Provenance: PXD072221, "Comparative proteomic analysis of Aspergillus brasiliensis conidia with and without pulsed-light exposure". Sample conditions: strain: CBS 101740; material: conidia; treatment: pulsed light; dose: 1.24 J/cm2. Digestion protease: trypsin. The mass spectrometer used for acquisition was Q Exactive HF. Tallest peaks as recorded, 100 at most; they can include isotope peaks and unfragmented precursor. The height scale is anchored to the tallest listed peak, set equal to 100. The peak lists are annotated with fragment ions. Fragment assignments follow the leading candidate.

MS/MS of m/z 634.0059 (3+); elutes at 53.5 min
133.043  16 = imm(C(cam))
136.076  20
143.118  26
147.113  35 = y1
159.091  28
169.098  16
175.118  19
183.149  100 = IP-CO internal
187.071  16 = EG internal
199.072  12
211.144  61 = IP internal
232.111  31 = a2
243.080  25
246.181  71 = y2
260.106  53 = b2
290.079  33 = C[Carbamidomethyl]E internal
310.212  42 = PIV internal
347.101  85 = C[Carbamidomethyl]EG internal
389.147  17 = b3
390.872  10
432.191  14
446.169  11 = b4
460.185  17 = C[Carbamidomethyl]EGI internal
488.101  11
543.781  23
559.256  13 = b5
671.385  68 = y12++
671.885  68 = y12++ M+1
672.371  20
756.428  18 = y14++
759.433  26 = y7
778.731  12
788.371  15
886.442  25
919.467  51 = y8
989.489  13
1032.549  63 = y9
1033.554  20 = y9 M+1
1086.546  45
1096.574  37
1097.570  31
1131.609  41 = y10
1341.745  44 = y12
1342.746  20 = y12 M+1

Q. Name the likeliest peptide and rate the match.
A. {"VC[Carbamidomethyl]EGIPIVLC[Carbamidomethyl]GNKVDVK": "very high"}

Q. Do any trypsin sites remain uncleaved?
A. n = 1; after K13.

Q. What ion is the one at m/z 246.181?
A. m/z 246.181 corresponds to y2, i.e. the last 2 residues (VK), charge 1+.

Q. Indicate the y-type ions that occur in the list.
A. y1, y2, y7, y8, y9, y10, y12 and y14.